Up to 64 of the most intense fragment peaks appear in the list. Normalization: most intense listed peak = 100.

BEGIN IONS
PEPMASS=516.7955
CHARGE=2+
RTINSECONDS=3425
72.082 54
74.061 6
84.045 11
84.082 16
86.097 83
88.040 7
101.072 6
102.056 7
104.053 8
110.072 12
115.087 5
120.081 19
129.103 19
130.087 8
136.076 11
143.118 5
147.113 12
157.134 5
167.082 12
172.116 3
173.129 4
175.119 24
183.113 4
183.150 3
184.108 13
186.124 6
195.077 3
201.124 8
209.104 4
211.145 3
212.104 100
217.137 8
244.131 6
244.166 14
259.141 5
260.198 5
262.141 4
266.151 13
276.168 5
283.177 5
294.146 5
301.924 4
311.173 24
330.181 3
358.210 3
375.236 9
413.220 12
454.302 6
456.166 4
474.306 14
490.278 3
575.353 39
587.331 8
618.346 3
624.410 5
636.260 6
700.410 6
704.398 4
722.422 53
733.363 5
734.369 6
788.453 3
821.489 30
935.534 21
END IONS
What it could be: {"PNVFTVVTR": "firm"}
Precursor mass error: +0.1 ppm
Source protein: Filamin-B (FLNB, O75369)
Location: 1346-1354
Protein's organism: Homo sapiens
Order not fixed by the main ion series: none
Fragment annotation:
| m/z | ion |
|---|---|
| 212.104 | b2 |
| 72.082 | Imm-V |
| 722.422 | y6 |
| 575.353 | y5 |
| 821.489 | y7 |
| 311.173 | b3 |
| 175.119 | y1 |
| 935.534 | y8 |
| 120.081 | Imm-F |
| 474.306 | y4 |
| 184.108 | a2 |
| 375.236 | y3 |
| 201.124 | TV internal |
| 74.061 | Imm-T |
| 283.177 | a3 |
| 259.141 | y2-NH3 |
| 276.168 | y2 |
| 294.146 | b3-NH3 |
| 173.129 | TV-CO internal |
| 183.113 | TV-H2O internal |
| 195.077 | b2-NH3 |
| 358.210 | y3-NH3 |

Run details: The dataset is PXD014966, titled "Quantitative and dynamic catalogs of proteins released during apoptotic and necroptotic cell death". The sample comes from Homo sapiens. Conditions of this sample: time: 1 h; method: label-free. Proteolysis: trypsin. Fragmentation method: HCD.